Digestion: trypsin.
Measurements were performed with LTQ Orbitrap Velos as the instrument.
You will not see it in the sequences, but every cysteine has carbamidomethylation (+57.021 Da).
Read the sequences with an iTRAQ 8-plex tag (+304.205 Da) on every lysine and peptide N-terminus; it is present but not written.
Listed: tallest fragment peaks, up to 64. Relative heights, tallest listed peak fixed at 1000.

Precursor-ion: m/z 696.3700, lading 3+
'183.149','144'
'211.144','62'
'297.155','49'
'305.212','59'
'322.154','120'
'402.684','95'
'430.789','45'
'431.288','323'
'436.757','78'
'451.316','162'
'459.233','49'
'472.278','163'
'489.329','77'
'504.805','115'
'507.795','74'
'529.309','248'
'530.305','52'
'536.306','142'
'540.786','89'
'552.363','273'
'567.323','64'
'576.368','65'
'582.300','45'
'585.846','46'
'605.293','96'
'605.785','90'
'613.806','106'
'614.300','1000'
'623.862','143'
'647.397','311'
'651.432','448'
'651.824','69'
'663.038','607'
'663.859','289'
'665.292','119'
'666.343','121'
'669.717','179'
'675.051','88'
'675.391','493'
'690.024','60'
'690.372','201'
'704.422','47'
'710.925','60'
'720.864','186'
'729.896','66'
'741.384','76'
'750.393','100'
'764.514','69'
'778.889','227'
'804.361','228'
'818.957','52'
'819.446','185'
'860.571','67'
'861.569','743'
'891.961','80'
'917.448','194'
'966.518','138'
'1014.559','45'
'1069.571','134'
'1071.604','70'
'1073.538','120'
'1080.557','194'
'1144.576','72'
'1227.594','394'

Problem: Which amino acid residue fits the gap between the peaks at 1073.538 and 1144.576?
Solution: That is a gap of 71.038, so it matches alanine (A) (residue mass 71.037).

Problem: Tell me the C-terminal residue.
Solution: That is arginine (R).

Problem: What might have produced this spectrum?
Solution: GTLAPQAAGVIHTDFER - 90%

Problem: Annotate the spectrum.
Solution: 305.212 intact tag | 402.684 y6 2+ | 459.233 y7 2+ | 576.368 b3 | 647.397 b4 | 690.372 prec-H2O 3+ | 710.925 b12 2+ | 720.864 y13 2+ | 804.361 y6 | 818.957 b14 2+ | 917.448 y7 | 1071.604 b9 | 1073.538 y9 | 1144.576 y10

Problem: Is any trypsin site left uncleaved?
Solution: Zero missed sites.

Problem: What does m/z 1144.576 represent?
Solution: What appears at m/z 1144.576 is y10, namely the last 10 residues (AGVIHTDFER), charge 1+.

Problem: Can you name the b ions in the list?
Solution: b3, b4, b9, b12 and b14.